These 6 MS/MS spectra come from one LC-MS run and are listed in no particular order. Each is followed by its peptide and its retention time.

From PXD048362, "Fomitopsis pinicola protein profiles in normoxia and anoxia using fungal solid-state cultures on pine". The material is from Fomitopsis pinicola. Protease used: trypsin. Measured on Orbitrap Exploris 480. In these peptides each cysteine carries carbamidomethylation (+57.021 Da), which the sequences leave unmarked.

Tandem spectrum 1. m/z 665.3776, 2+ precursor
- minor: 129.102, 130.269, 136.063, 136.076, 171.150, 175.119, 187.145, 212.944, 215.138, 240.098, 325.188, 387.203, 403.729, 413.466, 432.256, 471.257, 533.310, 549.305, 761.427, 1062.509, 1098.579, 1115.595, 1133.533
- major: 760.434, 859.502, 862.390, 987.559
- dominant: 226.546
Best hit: LTQQVNLTSAVR
How sure: 99%
Assigned peaks:
175.119 → y1
432.256 → y4
533.310 → y5
760.434 → y7
859.502 → y8
987.559 → y9
215.138 → b2
471.257 → b4
1098.579 → y10-NH3
549.305 → y10-H2O^2
325.188 → b3-H2O
187.145 → a2
tR = 40.7 min

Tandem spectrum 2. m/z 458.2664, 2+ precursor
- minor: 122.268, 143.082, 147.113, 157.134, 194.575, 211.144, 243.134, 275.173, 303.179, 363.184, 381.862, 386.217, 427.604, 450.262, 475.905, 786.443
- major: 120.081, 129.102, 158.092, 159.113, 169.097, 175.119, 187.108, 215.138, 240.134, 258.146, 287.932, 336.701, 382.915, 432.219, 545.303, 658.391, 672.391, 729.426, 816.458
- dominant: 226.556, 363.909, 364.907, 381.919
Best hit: VSALLEQR
How sure: 99%
Assigned peaks:
175.119 → y1
303.179 → y2
432.219 → y3
545.303 → y4
658.391 → y5
729.426 → y6
816.458 → y7
187.108 → b2
258.146 → b3
158.092 → y1-NH3
169.097 → b2-H2O
240.134 → b3-H2O
159.113 → a2
tR = 27.9 min

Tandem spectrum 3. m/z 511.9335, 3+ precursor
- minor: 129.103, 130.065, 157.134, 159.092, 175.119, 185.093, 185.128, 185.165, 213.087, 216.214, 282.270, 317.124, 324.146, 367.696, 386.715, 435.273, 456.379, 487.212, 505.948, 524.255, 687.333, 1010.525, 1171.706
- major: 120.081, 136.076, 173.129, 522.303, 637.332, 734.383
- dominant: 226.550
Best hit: SLWHYLPDSFIR
How sure: 99%
Assigned peaks:
175.119 → y1
435.273 → y3
522.303 → y4
637.332 → y5
734.383 → y6
367.696 → y6^2
1010.525 → y8
173.129 → a2
185.093 → int PD-CO
213.087 → int PD
324.146 → int WH
487.212 → int WHY
120.081 → imm(F)
136.076 → imm(Y)
159.092 → imm(W)
tR = 78.2 min

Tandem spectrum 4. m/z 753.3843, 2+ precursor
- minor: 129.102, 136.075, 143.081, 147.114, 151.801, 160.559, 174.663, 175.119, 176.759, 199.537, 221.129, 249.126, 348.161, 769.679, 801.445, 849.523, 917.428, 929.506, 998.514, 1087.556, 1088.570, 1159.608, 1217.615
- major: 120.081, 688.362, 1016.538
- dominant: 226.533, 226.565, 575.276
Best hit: AAFEASQLIPSSER
How sure: 99%
Assigned peaks:
175.119 → y1
575.276 → y5
688.362 → y6
801.445 → y7
929.506 → y8
1016.538 → y9
143.081 → b2
120.081 → imm(F)
tR = 60.8 min

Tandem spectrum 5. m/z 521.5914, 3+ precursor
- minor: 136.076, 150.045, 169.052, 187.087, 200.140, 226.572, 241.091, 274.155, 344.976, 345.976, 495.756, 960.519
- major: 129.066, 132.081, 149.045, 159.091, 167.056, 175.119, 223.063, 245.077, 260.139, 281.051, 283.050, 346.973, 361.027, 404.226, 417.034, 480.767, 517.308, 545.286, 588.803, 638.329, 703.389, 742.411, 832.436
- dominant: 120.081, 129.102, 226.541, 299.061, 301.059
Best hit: TWDEAKEWIQTR
How sure: 99%
Assigned peaks:
175.119 → y1
404.226 → y3
517.308 → y4
703.389 → y5
832.436 → y6
960.519 → y7
480.767 → y7^2
260.139 → a2
159.091 → imm(W)
tR = 57.5 min

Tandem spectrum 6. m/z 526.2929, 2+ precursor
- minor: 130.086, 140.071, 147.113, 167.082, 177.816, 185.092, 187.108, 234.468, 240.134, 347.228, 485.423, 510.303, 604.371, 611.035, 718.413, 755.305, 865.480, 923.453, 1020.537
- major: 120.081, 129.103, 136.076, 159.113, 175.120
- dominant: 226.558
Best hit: SVFNASVSIK
How sure: 99%
Assigned peaks:
147.113 → y1
347.228 → y3
604.371 → y6
718.413 → y7
865.480 → y8
187.108 → b2
129.103 → y1-H2O
130.086 → y1-NH3
159.113 → a2
120.081 → imm(F)
tR = 47.3 min